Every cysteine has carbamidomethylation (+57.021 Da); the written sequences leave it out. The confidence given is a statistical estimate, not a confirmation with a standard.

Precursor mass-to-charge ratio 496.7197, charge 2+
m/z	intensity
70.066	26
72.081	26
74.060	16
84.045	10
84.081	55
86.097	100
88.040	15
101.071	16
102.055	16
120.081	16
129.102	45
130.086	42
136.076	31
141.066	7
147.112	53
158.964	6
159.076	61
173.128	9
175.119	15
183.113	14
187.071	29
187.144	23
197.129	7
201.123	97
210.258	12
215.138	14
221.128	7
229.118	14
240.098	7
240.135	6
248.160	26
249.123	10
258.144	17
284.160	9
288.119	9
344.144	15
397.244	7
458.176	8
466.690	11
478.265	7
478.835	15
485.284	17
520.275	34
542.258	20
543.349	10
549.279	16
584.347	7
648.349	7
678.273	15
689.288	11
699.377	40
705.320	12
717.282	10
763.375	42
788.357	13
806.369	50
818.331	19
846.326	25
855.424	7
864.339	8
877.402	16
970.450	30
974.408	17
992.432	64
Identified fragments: parent+ 992.432, a2+ 159.076, imm. K-NH3 84.081, y1+ 147.112, y6+ 806.369, y1-H2O+ 129.102, y1-NH3+ 130.086, imm. Y 136.076, b2+ 187.071, imm. P 70.066, b7+ 846.326, y4+ 542.258, a7+ 818.331, y7+ 877.402, imm. F 120.081, imm. T 74.060, a1+ 88.040, y6-H2O+ 788.357, y5+ 705.320, b3+ 288.119
Best match: DATYPFEK with a sodium ion in place of a proton (+21.982 Da); the site is not settled (0.90)
Observed mass: 991.425 Da

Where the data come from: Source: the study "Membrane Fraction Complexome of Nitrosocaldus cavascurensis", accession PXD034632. Sample: Candidatus Nitrosocaldus cavascurensis. The proteins underwent trypsin digestion. Analysis was carried out on Q Exactive HF. Note that fragments of known charge are reported as if singly charged.